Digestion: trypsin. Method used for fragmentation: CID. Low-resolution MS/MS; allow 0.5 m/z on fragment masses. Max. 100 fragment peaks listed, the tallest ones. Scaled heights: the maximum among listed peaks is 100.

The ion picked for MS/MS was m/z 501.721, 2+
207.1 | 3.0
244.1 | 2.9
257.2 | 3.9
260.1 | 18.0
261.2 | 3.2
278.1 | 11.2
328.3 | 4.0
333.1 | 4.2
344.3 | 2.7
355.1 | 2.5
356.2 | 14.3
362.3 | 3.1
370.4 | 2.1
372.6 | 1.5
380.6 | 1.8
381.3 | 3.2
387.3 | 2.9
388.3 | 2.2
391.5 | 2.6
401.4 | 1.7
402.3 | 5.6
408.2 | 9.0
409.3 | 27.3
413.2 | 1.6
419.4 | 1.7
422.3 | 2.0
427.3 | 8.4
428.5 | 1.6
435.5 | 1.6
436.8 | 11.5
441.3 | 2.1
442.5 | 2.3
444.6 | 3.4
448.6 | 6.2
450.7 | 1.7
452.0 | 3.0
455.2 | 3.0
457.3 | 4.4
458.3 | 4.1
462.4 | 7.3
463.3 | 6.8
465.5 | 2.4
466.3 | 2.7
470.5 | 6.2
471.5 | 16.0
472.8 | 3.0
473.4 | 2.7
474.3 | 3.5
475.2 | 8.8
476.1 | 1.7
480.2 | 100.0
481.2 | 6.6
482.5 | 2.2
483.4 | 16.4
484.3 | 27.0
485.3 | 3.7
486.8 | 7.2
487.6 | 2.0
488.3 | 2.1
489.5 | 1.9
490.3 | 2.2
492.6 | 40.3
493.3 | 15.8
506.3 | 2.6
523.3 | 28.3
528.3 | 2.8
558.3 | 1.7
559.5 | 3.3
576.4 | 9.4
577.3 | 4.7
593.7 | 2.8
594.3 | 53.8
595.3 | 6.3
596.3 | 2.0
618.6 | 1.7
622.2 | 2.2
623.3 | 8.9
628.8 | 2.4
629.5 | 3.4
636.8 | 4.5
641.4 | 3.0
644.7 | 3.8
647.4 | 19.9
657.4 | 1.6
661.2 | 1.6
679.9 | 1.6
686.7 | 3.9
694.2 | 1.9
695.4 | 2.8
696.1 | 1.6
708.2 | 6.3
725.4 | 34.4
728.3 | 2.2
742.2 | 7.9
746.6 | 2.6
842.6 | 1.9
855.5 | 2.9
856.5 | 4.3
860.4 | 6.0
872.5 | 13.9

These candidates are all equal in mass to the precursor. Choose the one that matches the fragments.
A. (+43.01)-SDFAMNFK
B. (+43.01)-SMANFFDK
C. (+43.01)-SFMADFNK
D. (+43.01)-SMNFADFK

Selected: C, (+43.01)-SFMADFNK.

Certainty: 0.90
Interpreted peaks: 260.1 b2-18, 261.2 y2, 278.1 b2, 381.3 a3, 408.2 y3, 409.3 b3, 436.8 y7^2+, 480.2 b4, 481.2 b4 13C, 492.6 precursor-18^2+, 506.3 y4-17, 523.3 y4, 576.4 y5-18, 594.3 y5, 725.4 y6, 872.5 y7